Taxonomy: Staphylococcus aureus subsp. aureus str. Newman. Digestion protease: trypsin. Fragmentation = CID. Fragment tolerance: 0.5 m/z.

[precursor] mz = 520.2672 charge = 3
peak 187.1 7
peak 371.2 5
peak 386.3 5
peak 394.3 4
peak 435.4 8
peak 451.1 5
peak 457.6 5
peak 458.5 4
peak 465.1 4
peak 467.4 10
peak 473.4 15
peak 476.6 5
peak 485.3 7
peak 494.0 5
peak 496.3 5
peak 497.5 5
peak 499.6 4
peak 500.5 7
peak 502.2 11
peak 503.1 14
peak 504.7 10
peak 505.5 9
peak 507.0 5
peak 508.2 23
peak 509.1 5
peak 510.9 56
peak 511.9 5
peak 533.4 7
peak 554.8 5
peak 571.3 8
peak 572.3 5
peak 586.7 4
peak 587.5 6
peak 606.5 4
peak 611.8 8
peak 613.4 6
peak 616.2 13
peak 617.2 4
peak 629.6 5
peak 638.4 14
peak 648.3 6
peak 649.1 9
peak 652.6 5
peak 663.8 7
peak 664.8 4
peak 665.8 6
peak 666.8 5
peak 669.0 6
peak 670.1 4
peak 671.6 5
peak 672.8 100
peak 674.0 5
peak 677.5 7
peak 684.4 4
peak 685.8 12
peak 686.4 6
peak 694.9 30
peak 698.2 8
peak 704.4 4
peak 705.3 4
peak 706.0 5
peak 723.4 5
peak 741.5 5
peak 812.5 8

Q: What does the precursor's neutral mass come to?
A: From (m/z − 1.00728) × 3 we get 1557.780 Da.

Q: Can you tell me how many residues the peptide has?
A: It contains 14 residues.

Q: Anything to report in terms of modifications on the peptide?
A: Yes, specifically a heavy SILAC label on R14.

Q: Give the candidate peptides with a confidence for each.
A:
1. AVLTDIQNGNFSNR[Label:13C(6)15N(4)] (prob. 0.99)

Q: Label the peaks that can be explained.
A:
386.3,y3
504.7,b10-H2O++
533.4,y4
613.4,b6
638.4,y11++
685.8,y12-H2O++
694.9,y12++
704.4,y6
741.5,b7

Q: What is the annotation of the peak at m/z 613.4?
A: Ion: b6. m/z: 613.4. Corresponds to the first 6 residues (AVLTDI), charge 1+.